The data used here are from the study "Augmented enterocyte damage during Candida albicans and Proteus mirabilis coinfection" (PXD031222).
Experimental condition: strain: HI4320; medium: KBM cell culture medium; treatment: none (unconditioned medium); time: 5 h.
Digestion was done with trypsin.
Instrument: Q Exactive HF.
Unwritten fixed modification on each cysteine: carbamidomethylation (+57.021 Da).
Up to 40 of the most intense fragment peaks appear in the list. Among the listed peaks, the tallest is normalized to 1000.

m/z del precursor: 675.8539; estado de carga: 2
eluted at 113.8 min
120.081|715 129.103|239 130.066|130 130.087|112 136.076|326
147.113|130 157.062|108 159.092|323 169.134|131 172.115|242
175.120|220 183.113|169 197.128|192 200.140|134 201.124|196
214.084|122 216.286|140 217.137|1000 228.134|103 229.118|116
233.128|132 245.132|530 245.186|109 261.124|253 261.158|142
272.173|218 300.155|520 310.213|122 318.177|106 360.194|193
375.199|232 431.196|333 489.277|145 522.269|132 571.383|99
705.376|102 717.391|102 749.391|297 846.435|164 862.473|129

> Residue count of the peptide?
Its length is 15 residues.

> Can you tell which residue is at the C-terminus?
Lysine, i.e. K.

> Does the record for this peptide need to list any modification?
No, none.

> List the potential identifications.
SSGSGLLGGLFGGNK
Probability: 99%
Alternative assignments: none close

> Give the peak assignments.
147.113 y1 +K | 261.158 y2 +N | 318.177 y3 +G | 375.199 y4 +G | 522.269 y5 +F | 749.391 y8 +GGL | 862.473 y9 +L | 129.103 y1-H2O | 130.087 y1-NH3 | 157.062 b2-H2O | 214.084 b3-H2O | 228.134 internal LGG | 120.081 imm F

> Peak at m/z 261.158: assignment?
Identity of m/z 261.158: y2 - the last 2 residues (NK), charge 1+.